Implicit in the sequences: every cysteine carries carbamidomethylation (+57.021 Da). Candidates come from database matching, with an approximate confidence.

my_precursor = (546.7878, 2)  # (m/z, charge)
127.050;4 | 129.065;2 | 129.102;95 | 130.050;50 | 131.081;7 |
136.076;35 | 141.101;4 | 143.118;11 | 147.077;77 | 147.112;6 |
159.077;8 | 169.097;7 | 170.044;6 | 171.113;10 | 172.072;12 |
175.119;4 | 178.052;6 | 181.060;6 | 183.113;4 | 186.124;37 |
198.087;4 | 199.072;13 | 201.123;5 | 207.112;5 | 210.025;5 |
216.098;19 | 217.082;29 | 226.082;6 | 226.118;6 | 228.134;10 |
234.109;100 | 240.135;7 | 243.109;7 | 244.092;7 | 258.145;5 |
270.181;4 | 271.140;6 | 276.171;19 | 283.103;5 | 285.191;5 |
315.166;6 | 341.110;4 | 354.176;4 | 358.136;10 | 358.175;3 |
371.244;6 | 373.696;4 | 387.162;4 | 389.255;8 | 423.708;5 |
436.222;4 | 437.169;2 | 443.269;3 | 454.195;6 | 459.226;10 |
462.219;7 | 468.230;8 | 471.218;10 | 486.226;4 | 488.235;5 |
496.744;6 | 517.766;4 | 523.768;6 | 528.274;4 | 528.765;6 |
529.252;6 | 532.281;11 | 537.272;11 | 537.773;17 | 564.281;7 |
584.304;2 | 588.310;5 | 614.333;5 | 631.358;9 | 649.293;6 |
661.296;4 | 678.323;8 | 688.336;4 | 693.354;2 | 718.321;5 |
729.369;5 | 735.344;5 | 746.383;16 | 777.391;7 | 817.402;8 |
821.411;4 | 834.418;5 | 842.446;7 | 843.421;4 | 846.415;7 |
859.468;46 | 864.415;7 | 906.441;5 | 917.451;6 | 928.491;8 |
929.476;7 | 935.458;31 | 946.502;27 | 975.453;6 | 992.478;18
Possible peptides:
* FKLNQDISQ, probability 0.99
Modifications: none; Chemical formula: C48H77N13O16; Precursor mass error: -0.1 ppm; Intensity explained: 45%; Cleavages seen: 6 of 8
Fragment assignments:
ion	m/z
y1-H2O	129.065
y1-NH3	130.050
y1	147.077
int. IS-H2O	183.113
int. IS	201.123
y2-H2O	216.098
y2-NH3	217.082
int. LN	228.134
y2	234.109
int. NQ	243.109
int. QD	244.092
b2	276.171
int. NQD	358.136
b3-H2O	371.244
b6++	373.696
b3	389.255
y4	462.219
int. LNQD	471.218
b5-NH3	614.333
b5	631.358
b6	746.383
y7	817.402
b7-NH3	842.446
b7	859.468
b8-H2O	928.491
b8-NH3	929.476
b8	946.502

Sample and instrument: The sample originates from Dictyostelium discoideum. Conditions of this sample: strain: AX3; genotype: wild type; treatment: immunoprecipitation with anti-O-Ser-fucose antibody; extract: anti-FOS immunoprecipitate. Digestion protease: trypsin. Mass spectrometer: Q Exactive Plus. Fragmentation method: HCD.